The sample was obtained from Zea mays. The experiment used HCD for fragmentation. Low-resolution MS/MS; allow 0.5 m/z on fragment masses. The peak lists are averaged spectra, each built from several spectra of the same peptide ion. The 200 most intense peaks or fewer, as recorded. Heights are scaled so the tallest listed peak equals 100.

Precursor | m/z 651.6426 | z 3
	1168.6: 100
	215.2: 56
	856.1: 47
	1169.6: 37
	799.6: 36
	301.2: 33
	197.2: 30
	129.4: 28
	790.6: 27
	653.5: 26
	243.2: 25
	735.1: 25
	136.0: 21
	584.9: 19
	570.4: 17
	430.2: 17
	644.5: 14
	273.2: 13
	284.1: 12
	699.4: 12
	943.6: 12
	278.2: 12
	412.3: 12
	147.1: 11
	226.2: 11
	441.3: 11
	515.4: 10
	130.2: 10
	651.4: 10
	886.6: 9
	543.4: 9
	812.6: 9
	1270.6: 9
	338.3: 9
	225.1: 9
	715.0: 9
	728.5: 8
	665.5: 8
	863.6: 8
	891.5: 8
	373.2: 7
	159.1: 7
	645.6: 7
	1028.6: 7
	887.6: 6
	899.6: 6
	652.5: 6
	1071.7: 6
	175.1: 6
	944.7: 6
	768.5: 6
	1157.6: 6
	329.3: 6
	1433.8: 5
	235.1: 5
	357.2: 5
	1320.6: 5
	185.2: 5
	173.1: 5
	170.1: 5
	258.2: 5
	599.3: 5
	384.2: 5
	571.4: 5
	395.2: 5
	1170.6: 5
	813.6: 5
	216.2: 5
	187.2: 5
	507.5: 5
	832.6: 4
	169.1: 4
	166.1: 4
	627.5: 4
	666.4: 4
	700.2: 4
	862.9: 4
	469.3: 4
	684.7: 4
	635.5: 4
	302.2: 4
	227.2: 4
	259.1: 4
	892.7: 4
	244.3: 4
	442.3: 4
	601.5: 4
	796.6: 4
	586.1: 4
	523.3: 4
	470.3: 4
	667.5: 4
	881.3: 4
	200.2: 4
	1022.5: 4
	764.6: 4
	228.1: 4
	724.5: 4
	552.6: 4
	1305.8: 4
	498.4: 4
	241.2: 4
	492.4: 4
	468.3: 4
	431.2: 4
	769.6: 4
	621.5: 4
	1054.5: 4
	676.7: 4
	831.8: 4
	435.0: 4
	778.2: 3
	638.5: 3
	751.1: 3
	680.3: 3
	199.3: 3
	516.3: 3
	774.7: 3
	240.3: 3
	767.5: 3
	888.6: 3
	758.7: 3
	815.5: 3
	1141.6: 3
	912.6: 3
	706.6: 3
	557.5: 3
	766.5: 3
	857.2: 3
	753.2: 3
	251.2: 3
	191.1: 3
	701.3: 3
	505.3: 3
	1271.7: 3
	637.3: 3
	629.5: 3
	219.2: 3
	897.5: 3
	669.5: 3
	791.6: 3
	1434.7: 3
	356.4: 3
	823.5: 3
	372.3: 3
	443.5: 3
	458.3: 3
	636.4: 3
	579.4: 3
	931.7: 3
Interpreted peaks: 147.1 y1, 278.2 y2, 441.3 y3, 570.4 y4, 699.4 y5, 812.6 y6, 943.6 y7, 1168.6 y9, 584.9 y9²⁺, 735.1 y11²⁺, 799.6 y12²⁺, 856.1 y13²⁺, 243.2 b2, 356.4 b3, 1141.6 b9, 644.5 y10-H2O²⁺, 790.6 y12-H2O²⁺, 225.1 b2-H2O, 338.3 b3-H2O, 215.2 a2, 136.0 Y immonium, 442.3 y3+i, 700.2 y5+i, 813.6 y6+i, 944.7 y7+i, 1169.6 y9+i
Putative IDs: {"EILEYHPQMLEEYMK": 0.99}
Modified residues: none; Monoisotopic mass: 1951.9060 Da; Share of listed intensity explained: 43%